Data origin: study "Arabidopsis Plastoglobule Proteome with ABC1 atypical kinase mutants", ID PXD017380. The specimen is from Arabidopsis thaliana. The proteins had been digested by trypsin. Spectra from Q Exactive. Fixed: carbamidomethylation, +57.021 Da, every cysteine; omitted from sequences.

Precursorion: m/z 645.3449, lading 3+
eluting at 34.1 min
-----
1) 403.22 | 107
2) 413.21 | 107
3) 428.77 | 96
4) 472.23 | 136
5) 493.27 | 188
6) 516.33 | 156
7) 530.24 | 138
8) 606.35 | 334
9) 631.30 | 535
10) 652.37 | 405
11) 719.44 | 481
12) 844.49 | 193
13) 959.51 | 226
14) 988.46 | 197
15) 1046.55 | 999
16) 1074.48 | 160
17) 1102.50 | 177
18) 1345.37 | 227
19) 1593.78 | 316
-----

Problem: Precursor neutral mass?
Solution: From (m/z − 1.00728) × 3 we get 1933.013 Da.

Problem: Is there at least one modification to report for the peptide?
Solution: Yes, the following: oxidation on M4.

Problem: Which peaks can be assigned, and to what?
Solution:
m/z 493.27: y5
m/z 606.35: y6 +I
m/z 719.44: y7 +L
m/z 652.37: y12(2+)
m/z 530.24: b4
m/z 631.30: b5 +T
m/z 413.21: b7(2+) +PP
m/z 988.46: b8 +Y
m/z 1102.50: b9 +N

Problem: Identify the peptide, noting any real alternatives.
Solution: REPM[Oxidation]TPPYNILITGSTK (confidence 99%)

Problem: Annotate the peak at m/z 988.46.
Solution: For m/z 988.46, the assignment is b8: the first 8 residues (REPMTPPY), charge 1+.